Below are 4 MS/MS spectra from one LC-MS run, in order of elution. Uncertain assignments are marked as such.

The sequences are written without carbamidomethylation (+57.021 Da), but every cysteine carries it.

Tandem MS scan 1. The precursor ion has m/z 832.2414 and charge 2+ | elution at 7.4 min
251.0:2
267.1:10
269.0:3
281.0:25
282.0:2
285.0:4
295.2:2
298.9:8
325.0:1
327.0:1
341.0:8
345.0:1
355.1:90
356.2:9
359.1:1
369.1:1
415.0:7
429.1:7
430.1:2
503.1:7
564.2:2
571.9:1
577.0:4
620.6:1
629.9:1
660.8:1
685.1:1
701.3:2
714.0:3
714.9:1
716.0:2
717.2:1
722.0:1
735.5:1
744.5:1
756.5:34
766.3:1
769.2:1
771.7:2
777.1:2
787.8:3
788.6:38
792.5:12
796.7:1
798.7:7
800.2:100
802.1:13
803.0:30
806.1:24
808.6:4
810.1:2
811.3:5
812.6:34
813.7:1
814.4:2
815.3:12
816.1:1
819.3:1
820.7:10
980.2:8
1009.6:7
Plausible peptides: no peptide assigned

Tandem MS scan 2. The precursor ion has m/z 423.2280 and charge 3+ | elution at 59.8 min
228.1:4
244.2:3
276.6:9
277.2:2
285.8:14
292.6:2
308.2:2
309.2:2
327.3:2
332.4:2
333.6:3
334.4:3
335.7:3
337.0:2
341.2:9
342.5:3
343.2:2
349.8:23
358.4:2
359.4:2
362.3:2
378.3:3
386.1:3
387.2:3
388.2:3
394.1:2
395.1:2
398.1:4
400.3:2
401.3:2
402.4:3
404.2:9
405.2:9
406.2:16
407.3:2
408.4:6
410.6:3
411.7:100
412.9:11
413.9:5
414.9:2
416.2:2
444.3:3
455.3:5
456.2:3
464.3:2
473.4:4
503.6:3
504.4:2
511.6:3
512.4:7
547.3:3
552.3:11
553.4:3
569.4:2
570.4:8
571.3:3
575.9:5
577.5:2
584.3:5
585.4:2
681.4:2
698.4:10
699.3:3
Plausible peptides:
1. GAKGEAGLEGPPGK, probable, 90%
Explained intensity: 9% | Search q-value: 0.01 | Protein's organism: Homo sapiens
Peak assignments: 455.3 y5, 584.3 y6, 552.3 b13-H2O++, 404.2 y9-H2O++ or y13+++, 585.4 y6 isotope

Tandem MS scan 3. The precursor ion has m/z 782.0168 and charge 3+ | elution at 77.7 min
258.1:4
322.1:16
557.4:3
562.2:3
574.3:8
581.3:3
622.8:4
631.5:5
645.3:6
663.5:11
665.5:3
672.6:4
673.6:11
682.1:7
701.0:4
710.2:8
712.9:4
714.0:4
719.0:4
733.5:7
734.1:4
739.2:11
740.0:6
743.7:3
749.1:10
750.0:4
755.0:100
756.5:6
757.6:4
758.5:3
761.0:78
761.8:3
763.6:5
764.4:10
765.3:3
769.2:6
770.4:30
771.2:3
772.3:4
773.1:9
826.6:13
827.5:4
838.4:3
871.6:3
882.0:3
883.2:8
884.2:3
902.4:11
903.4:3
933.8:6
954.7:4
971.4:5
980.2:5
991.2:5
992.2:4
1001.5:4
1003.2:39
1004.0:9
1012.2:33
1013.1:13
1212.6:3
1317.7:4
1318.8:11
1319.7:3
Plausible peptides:
1. ESM(ox)DTINHASQLVEQAHDM(ox)R, secure, 99%
Explained intensity: 29% | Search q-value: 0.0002 | Protein's organism: Homo sapiens
Peak assignments: 322.1 y2, 574.3 y4, 645.3 y5, 902.4 y7, 1001.5 y8, 665.5 y11++, 701.0 y12++, 826.6 y14++, 991.2 y17++, 710.2 y18+++, 739.2 y19+++, 1012.2 b18++, 562.2 b5-H2O, 663.5 b12-H2O++, 1003.2 b18-H2O++, 903.4 y7 isotope

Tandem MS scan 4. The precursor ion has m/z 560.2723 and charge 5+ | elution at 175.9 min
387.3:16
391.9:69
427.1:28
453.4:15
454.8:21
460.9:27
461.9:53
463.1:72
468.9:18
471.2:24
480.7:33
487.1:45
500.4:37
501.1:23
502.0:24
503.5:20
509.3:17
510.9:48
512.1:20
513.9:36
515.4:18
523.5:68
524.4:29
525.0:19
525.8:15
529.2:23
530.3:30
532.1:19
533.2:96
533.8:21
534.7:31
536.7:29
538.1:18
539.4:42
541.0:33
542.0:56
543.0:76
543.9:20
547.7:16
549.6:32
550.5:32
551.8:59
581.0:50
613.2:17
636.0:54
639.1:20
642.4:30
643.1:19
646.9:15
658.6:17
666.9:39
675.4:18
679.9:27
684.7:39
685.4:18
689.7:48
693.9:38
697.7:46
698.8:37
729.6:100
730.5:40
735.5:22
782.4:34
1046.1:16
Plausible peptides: none found

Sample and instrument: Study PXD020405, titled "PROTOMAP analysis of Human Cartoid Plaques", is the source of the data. Taxon: Homo sapiens. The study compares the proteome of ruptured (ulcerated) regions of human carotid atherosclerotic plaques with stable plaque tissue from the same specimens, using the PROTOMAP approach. 100 µg protein extract separated on 10% SDS-PAGE; each lane cut into 22 bands, in-gel trypsin digestion; label-free LC-MS/MS on LTQ or LTQ Orbitrap Velos. Protease: trypsin. Frag. method: CID. The fragment scans are low resolution (about ±0.5 m/z).